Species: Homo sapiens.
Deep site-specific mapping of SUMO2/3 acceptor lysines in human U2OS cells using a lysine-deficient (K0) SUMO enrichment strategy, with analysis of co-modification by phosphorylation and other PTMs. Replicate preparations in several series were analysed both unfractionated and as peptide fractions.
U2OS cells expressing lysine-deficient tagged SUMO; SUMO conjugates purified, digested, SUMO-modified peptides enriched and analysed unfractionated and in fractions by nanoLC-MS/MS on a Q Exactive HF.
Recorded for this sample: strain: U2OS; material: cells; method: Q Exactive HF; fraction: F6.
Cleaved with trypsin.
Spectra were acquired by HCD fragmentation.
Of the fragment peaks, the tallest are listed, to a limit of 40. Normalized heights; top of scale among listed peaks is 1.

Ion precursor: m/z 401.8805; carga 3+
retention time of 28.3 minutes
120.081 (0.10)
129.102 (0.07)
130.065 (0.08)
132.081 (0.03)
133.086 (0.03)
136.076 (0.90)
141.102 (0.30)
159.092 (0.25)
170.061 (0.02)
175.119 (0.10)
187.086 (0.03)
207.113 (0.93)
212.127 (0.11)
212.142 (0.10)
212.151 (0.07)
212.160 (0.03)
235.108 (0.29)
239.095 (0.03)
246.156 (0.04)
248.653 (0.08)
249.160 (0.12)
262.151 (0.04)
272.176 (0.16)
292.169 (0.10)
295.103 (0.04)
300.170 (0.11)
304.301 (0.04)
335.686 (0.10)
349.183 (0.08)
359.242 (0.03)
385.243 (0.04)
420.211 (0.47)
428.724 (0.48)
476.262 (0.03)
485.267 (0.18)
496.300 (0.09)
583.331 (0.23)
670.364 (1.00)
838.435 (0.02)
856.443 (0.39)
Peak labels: 175.119 is y1 +R, 246.156 is y2 +A, 359.242 is y3 +L, 496.300 is y4 +H, 248.653 is y4²⁺, 583.331 is y5 +S, 292.169 is y5²⁺, 670.364 is y6 +S, 335.686 is y6²⁺, 856.443 is y7 +W, 428.724 is y7²⁺, 485.267 is y8²⁺ +I, 235.108 is b2 +AY, 838.435 is y7-H2O, 420.211 is y7-NH3²⁺, 476.262 is y8-H2O²⁺, 207.113 is a2, 272.176 is internal-IW-CO, 300.170 is internal-IW, 136.076 is imm. Y, 159.092 is imm. W
Peptide call: AYIWSSHLAR
Probability: 0.99
Modified residues: none
Error: +0.0 ppm
Cleavages seen: 8 of 9
Organism: Homo sapiens
Residues the ladder does not order: A1-Y2